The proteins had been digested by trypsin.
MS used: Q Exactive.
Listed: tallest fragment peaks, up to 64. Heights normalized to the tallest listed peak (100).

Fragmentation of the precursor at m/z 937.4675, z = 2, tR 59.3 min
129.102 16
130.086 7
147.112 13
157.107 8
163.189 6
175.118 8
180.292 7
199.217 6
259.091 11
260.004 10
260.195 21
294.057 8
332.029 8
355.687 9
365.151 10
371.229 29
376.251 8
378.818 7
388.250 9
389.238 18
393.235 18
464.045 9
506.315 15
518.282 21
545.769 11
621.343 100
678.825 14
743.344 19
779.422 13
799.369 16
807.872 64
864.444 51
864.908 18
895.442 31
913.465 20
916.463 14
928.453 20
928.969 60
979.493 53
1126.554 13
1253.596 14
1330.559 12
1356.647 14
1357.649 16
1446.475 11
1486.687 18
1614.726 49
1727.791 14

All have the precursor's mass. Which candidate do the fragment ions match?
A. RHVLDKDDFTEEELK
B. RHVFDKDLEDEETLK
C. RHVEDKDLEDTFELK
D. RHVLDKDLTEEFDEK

RHVLDKDDFTEEELK, choice A.

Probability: 0.99
What each peak is: 147.112 y_1 | 260.195 y_2 | 389.238 y_3 | 518.282 y_4 | 895.442 y_7 | 1253.596 y_10 | 393.235 b_3 | 506.315 b_4 | 621.343 b_5 | 979.493 b_8 | 1126.554 b_9 | 1356.647 b_11 | 678.825 b_11(2+) | 743.344 b_12(2+) | 1614.726 b_13 | 807.872 b_13(2+) | 1727.791 b_14 | 129.102 y_1-H2O | 130.086 y_1-NH3 | 371.229 y_3-H2O | 799.369 b_13-NH3(2+) | 928.453 precursor-H2O(2+) | 928.969 precursor-NH3(2+) | 259.091 internal EE | 1357.649 b_11 isotope